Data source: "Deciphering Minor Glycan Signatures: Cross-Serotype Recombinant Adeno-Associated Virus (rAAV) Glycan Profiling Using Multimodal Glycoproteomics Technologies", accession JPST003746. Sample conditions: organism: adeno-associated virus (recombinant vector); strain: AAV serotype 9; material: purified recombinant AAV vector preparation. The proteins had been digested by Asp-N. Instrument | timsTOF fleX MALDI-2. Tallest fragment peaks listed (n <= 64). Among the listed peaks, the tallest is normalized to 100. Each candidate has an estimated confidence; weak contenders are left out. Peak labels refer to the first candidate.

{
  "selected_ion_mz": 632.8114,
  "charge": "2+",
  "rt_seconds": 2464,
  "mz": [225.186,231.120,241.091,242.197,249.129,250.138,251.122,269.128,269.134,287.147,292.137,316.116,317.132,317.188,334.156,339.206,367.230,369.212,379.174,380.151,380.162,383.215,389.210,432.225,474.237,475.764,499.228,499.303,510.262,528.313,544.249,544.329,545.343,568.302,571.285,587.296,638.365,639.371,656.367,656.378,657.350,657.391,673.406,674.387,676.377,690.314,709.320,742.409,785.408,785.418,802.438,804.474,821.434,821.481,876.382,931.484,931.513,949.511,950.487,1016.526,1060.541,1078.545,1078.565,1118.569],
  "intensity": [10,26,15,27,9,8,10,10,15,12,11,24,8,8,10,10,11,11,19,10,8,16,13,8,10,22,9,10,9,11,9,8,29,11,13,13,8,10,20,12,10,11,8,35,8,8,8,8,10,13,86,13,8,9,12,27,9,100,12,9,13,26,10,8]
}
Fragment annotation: y4 = 545.343; y5 +E = 674.387; y6 +Q = 802.438; y7 +F = 949.511; y8 +E = 1078.545; b3 +DAE = 316.116; b7 = 876.382; y4-NH3 = 528.313; y5-H2O = 656.367; y5-NH3 = 657.350; y6-NH3 = 785.418; y7-H2O = 931.513; y8-H2O = 1060.541
Putative peptide: DAEFQERLKE (confident)
Formula: C54H85N15O20
Monoisotopic mass: 1263.6095 Da
Explained intensity: 40%
Bond coverage: 6 of 9
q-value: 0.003
Order taken from the database: D1-A2, L8-E10